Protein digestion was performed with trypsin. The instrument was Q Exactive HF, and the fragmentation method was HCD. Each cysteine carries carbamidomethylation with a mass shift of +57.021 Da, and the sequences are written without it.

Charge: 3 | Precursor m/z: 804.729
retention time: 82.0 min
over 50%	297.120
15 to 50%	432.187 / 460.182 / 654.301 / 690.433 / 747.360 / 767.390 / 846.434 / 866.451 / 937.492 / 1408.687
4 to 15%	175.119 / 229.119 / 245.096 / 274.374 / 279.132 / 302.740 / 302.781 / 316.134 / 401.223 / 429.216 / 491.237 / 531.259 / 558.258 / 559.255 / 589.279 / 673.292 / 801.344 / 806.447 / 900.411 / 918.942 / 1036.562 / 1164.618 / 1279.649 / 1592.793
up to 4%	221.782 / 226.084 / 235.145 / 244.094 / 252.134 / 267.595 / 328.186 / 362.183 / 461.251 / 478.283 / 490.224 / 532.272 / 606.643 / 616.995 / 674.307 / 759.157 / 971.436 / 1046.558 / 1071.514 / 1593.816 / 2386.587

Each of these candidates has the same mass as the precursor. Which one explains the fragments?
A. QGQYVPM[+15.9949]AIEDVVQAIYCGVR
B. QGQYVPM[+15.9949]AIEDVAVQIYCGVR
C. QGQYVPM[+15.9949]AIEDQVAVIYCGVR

The answer is C. Per candidate, the matched b and y ions number 9 for A, 9 for B and 12 for C.

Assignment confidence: 99%
What each peak is: y1 175.119; DQ internal 244.094; PM[+15.9949] internal 245.096; b3-NH3 297.120; PM[+15.9949]A internal 316.134; PM[+15.9949]AI internal 429.216; b4-NH3 460.182; y4 491.237; b5-H2O 558.258; b5-NH3 559.255; y5 654.301; y6 767.390; y7 866.451; y16++ 918.942; y8 937.492; y9 1036.562; y10 1164.618; y11 1279.649; y12 1408.687; y14 1592.793